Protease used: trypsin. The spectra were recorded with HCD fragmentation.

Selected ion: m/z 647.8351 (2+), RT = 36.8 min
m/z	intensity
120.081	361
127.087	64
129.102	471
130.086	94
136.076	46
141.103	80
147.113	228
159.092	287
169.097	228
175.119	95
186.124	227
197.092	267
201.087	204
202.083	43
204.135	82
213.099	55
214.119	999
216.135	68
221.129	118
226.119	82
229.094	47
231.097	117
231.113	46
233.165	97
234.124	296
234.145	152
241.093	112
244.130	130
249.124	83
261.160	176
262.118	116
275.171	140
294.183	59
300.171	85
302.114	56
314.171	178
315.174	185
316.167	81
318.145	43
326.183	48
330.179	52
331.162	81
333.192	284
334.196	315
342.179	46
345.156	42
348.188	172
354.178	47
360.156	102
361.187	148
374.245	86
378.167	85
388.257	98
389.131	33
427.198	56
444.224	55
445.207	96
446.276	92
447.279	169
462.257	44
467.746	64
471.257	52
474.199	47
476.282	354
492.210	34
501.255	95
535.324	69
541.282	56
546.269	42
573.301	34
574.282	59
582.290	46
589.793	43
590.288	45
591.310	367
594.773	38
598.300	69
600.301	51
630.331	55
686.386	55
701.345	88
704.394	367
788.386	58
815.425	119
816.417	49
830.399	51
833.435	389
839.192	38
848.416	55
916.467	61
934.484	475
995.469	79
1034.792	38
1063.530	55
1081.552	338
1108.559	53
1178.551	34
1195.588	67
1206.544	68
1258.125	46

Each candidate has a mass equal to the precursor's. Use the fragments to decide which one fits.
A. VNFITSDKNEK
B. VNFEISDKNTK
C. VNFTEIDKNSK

Answer C: VNFTEIDKNSK. Matching b and y ions: 9 for A, 9 for B and 15 for C.

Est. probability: 99%
Marked peaks: 147.113 -> y1, 234.145 -> y2, 348.188 -> y3, 476.282 -> y4, 591.310 -> y5, 704.394 -> y6, 833.435 -> y7, 934.484 -> y8, 467.746 -> y8(2+), 1081.552 -> y9, 541.282 -> y9(2+), 1195.588 -> y10, 598.300 -> y10(2+), 214.119 -> b2, 361.187 -> b3, 129.102 -> y1-H2O, 130.086 -> y1-NH3, 216.135 -> y2-H2O, 330.179 -> y3-H2O, 331.162 -> y3-NH3, 573.301 -> y5-H2O, 574.282 -> y5-NH3, 686.386 -> y6-H2O, 815.425 -> y7-H2O, 816.417 -> y7-NH3, 916.467 -> y8-H2O, 589.793 -> y10-NH3(2+), 197.092 -> b2-NH3, 444.224 -> b4-H2O, 445.207 -> b4-NH3, 186.124 -> a2, 333.192 -> a3, 202.083 -> internal NS, 221.129 -> internal FT-CO, 231.097 -> internal TE, 231.113 -> internal FT-H2O, 234.124 -> internal NF-CO, 244.130 -> internal DK, 249.124 -> internal FT, 262.118 -> internal NF, 360.156 -> internal FTE-H2O, 378.167 -> internal FTE, 471.257 -> internal IDKN, 492.210 -> internal NFTE, 120.081 -> immonium F